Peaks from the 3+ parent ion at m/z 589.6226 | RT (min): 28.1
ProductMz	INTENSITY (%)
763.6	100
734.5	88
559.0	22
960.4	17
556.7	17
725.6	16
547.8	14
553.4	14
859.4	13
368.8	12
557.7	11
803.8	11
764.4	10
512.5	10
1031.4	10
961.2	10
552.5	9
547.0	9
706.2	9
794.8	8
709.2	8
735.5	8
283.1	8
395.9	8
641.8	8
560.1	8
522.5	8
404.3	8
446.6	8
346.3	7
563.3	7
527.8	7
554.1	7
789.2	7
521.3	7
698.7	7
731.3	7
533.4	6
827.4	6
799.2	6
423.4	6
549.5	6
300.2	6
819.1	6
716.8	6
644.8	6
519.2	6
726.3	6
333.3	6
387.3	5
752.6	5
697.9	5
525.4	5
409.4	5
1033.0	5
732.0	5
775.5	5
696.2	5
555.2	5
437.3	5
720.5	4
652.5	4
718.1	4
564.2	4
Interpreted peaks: 283.1 is b2-NH3, 333.3 is y3, 368.8 is b6++, 404.3 is b7++, 641.8 is y11++, 696.2 is y6, 698.7 is y12++, 709.2 is b12-NH3++ or b12-H2O++, 734.5 is y13++, 859.4 is y7, 960.4 is y8, 961.2 is y8 isotope, 1031.4 is y9
Candidates, best first:
#1 [+57.0215]-NKANNHATYYAESVK, probability 75%
#2 NK[+57.0215]ANNHATYYAESVK, probability 15%
Protein: Immunoglobulin heavy variable 6-6 (Ighv6-6, A0A075B5T3)
Location: 72-86
Species: Mus musculus

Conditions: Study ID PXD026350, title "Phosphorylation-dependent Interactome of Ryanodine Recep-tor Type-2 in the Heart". The sample was taken from Mus musculus. Proteolytic enzyme: trypsin. Instrument: LTQ Orbitrap Discovery; fragmentation: CID. Fragment tolerance: 0.5 m/z.